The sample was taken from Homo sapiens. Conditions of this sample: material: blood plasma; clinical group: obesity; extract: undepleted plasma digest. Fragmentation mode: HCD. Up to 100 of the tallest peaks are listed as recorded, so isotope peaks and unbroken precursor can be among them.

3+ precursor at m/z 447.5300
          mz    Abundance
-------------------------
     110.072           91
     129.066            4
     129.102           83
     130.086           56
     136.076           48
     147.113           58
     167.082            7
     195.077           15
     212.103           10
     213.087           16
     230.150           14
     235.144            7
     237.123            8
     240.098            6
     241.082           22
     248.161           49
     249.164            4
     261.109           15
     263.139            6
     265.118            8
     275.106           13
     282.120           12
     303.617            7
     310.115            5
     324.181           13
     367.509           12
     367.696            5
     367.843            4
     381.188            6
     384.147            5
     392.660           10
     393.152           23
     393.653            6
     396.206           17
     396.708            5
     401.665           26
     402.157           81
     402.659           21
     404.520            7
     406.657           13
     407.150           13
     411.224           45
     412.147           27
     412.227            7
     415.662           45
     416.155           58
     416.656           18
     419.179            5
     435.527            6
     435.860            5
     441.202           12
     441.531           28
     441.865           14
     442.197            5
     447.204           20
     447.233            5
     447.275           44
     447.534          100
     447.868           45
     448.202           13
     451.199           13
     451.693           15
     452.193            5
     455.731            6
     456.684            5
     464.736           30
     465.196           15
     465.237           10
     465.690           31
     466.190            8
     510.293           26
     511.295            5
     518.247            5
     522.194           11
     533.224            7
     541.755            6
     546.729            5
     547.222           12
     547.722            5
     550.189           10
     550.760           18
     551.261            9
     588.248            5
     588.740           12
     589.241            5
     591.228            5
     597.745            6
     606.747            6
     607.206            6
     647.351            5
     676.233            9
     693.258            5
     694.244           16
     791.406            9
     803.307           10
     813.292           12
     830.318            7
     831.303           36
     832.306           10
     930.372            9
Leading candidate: (-17.03)-QEGDHGSHVYTK
How sure: 0.90
Mods: cyclisation to pyroglutamate on the N-terminus; Elemental formula: C57H81N17O21; Calculated mass: 1339.5793 Da; Explained intensity: 70%; Protein: Alpha-2-macroglobulin (A2M, P01023); Protein's organism: Homo sapiens; Neutral mass: 1339.568 Da
Peak assignments: 110.072: Imm-H, 129.102: y1-H2O, 130.086: y1-NH3, 136.076: Imm-Y, 147.113: y1, 213.087: a2, 230.150: y2-H2O, 235.144: int VY-CO, 237.123: int YT-CO, 241.082: b2, 248.161: y2, 249.164: y2 13C, 263.139: int VY, 265.118: int YT, 282.120: int HGS, 310.115: int GDH, 324.181: y5++, 367.509: y10+++, 367.696: y6++, 367.843: y10+++ 13C, 381.188: int GSHV, 396.206: y7++, 396.708: y7++ 13C, 407.150: b8-H2O++, 411.224: y3, 412.227: y3 13C, 416.155: b8++, 416.656: b8++ 13C, 419.179: int HGSH, 441.531: p-H2O+++, 441.865: p-H2O+++ 13C, 442.197: p-H2O+++ 13C2, 447.534: p+++, 447.868: p+++ 13C, 448.202: p+++ 13C2, 455.731: y8-H2O++, 456.684: b9-H2O++, 464.736: y8++, 465.237: y8++ 13C, 465.690: b9++, 466.190: b9++ 13C, 510.293: y4, 511.295: y4 13C, 522.194: a5, 541.755: y10-H2O++, 547.222: b10++, 547.722: b10++ 13C, 550.189: b5, 550.760: y10++, 551.261: y10++ 13C, 588.740: b11-H2O++, 589.241: b11-H2O++ 13C, 597.745: b11++, 607.206: b6, 647.351: y5, 676.233: b7-H2O, 694.244: b7, 791.406: y7, 803.307: a8, 813.292: b8-H2O, 831.303: b8, 832.306: b8 13C, 930.372: b9